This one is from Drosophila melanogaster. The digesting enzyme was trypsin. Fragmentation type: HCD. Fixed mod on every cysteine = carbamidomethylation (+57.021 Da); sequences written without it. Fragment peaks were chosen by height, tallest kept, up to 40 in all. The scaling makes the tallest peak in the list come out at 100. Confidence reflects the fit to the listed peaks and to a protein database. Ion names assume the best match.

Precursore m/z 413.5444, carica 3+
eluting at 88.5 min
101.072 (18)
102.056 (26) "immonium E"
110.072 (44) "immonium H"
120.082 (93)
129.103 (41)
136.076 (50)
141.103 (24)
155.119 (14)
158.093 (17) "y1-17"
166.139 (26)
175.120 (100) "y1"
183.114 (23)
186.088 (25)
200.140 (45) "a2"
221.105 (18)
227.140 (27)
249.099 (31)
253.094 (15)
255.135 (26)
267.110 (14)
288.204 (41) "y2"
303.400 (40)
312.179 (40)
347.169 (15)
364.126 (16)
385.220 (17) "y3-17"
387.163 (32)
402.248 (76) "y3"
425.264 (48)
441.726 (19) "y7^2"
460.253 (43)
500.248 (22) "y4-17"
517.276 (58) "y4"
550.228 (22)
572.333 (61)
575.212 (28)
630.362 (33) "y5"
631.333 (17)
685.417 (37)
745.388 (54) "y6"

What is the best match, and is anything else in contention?
NLEHDLDNLR [99%]

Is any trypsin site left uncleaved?
Count: 0.

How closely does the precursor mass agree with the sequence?
Taking 413.5423 as the calculated m/z, the error equals +5.0 ppm.

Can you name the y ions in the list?
y1, y2, y3, y4, y5, y6 and y7.

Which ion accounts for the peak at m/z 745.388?
m/z 745.388 is due to y6, that is, the last 6 residues (DLDNLR), charge 1+.